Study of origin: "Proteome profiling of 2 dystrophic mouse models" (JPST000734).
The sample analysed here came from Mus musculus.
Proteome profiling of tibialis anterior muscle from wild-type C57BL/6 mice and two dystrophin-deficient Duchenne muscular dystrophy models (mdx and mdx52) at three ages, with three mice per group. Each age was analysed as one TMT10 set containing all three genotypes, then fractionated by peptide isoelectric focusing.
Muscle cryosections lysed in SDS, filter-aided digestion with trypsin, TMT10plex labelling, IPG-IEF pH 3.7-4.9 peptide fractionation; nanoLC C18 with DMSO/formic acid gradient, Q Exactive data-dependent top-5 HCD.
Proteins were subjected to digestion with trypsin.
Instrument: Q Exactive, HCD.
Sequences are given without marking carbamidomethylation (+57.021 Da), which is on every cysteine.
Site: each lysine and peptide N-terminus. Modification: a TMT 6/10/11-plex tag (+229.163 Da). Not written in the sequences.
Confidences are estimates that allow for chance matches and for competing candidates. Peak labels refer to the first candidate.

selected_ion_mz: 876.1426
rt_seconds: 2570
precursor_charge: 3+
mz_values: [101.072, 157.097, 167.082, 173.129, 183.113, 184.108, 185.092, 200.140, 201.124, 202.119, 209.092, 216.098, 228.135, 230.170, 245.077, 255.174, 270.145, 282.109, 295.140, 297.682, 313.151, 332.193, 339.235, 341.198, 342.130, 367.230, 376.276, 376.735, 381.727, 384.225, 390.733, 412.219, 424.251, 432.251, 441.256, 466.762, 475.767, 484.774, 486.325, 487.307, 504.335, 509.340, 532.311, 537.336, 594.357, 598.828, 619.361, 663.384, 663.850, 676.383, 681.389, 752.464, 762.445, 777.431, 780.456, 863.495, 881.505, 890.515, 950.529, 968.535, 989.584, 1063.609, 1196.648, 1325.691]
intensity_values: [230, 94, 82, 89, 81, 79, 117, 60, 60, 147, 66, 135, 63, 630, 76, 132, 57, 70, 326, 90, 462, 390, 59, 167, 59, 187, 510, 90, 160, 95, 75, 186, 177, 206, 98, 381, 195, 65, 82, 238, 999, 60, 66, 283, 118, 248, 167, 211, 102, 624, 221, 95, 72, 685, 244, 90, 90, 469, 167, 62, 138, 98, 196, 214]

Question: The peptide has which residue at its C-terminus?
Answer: Lysine, K.

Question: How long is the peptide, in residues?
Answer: Number of residues: 21.

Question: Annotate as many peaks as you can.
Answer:
504.335  y2
777.431  y5
230.170  tag ion
676.383  y4
376.276  y1
890.515  y6
313.151  internal PSQ
332.193  b5-H2O++
295.140  internal PSQ-H2O
537.336  b3
598.828  b10++
780.456  b6
487.307  y2-NH3
101.072  immonium Q
681.389  b5
1325.691  b11
663.384  b5-H2O
432.251  b7-H2O++
1196.648  b10
475.767  b8-H2O++
367.230  b1
412.219  internal PSQV
424.251  b2
341.198  b5++
950.529  b8-H2O
619.361  y3
381.727  b6-H2O++
989.584  y7
216.098  internal SQ
594.357  b4
185.092  internal PS
1063.609  b9-H2O
441.256  b7++
752.464  a6
157.097  internal PS-CO
297.682  b4++
881.505  b7
863.495  b7-H2O
173.129  internal VT-CO
486.325  y2-H2O
167.082  internal PS-H2O
183.113  internal VT-H2O
245.077  internal DE
390.733  b6++
762.445  b6-H2O
532.311  b9-H2O++
484.774  b8++
228.135  internal QV
968.535  b8
201.124  internal VT
509.340  a3
200.140  internal QV-CO
339.235  a1
342.130  internal DEP

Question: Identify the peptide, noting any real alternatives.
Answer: {"HGIGSVTSIDEPSQVITGN(deam)QK": 0.99}

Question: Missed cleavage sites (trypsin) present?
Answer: None were missed.